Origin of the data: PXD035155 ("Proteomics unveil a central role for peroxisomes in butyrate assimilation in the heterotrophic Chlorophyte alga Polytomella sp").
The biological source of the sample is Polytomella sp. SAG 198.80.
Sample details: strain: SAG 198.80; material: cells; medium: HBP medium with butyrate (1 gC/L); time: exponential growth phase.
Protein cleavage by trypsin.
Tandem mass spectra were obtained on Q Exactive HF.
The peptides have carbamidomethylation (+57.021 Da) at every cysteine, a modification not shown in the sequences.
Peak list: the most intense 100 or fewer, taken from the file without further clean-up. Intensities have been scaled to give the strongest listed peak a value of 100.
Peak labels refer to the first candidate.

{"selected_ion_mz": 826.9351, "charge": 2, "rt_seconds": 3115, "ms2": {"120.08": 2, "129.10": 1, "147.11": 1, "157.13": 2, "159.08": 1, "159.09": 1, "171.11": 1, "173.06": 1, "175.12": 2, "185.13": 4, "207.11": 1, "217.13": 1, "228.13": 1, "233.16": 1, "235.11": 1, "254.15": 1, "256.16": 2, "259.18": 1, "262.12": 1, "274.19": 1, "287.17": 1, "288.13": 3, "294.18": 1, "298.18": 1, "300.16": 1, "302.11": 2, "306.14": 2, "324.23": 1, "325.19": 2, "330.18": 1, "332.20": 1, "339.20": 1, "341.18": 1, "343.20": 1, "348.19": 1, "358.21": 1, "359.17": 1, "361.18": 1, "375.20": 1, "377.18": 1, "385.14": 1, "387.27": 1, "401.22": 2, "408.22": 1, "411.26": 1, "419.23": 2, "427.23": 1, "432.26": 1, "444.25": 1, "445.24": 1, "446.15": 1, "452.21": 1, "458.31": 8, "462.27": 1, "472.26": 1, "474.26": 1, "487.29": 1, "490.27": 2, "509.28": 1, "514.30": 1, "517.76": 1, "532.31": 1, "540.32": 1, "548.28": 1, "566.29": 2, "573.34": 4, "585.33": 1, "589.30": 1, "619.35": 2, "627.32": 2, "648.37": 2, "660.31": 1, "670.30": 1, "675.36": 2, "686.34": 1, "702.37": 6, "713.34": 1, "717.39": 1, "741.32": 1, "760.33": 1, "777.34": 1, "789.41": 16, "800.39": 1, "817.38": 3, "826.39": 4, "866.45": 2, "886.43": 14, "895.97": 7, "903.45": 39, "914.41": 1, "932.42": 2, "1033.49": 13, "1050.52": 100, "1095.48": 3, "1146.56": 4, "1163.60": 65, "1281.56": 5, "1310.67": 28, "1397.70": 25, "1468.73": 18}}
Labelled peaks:
- imm(F), 120.08
- a2, 157.13
- int(AS), 159.08
- y1, 175.12
- b2, 185.13
- int(SF-CO), 207.11
- int(SF), 235.11
- b3, 256.16
- int(FN), 262.12
- y2, 274.19
- int(ASF-H2O), 288.13
- int(DAI), 300.16
- int(ASF), 306.14
- b4-H2O, 325.19
- int(SFL-H2O), 330.18
- b4, 343.20
- int(SFL), 348.19
- int(LFN), 375.20
- y3, 387.27
- int(LASF), 419.23
- int(NSED), 446.15
- y4, 458.31
- a5, 462.27
- b5-H2O, 472.26
- b5, 490.27
- y5, 573.34
- b6-H2O, 585.33
- y6, 702.37
- y7, 789.41
- y8-NH3, 886.43
- y8, 903.45
- y9-NH3, 1033.49
- y9, 1050.52
- y10, 1163.60
- y11, 1310.67
- y12, 1397.70
- y13, 1468.73
Assignment: ALASFLFNSEDAIVR
Assignment confidence: 99%
Other contenders: none in contention
Modifications: none
Share of listed intensity explained: 83%
Bond coverage: 13 of 14
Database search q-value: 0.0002
Measured neutral mass: 1651.856 Da
Likely also present: GDEASDVLNFVLKDEATNTWYDNHGTNFK (4+, m/z 825.88): y1 147.11, b2 173.06, y2 294.18, y3 408.22, y5 566.29, y8 932.42, y9 1095.48, y10 1281.56